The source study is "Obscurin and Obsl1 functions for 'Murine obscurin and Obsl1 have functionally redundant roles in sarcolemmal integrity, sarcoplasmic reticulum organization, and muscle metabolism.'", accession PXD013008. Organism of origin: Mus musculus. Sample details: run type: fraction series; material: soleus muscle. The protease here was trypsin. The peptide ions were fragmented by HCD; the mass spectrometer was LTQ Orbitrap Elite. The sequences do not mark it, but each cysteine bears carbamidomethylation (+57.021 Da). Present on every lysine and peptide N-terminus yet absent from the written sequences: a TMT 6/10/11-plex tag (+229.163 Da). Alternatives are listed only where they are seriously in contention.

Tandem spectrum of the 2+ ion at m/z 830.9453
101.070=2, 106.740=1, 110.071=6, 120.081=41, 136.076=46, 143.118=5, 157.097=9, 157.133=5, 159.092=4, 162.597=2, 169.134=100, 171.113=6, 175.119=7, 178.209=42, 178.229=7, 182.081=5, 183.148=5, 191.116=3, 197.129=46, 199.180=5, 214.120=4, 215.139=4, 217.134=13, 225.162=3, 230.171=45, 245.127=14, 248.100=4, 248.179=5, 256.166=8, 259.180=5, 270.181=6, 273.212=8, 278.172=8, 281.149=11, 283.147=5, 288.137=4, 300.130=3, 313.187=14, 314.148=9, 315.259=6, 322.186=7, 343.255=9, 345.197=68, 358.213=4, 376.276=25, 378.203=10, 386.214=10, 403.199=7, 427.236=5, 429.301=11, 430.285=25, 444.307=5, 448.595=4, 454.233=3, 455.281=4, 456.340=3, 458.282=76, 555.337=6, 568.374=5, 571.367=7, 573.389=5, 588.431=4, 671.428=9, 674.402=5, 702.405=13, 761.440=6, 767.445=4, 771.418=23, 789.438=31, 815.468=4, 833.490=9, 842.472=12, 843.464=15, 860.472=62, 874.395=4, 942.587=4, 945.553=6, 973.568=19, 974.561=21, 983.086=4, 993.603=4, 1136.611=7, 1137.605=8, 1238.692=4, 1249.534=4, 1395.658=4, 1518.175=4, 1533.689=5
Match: DIPFSAIYFPVY (99%)
Precursor error: +0.5 ppm
Matched intensity: 62%
Protein match: Electrogenic aspartate/glutamate antiporter SLC25A12, mitochondrial (Slc25a12, Q8BH59)
Protein positions: 491-502
Species: Mus musculus
Termini: one end was not made by the enzyme
Residues whose order the peaks leave open: none
Interpreted peaks: 182.081 is y1, 281.149 is y2, 378.203 is y3, 345.197 is b1, 458.282 is b2, 555.337 is b3, 702.405 is b4, 789.438 is b5, 860.472 is b6, 973.568 is b7, 1136.611 is b8, 771.418 is b5-H2O, 842.472 is b6-H2O, 430.285 is a2, 761.440 is a5, 169.134 is internal-PV-CO, 197.129 is internal-PV, 217.134 is internal-PF-CO, 245.127 is internal-PF, 358.213 is internal-IPF, 403.199 is internal-PFSA, 120.081 is F immonium, 136.076 is Y immonium, 230.171 is cleaved tag, 1137.605 is b8 13C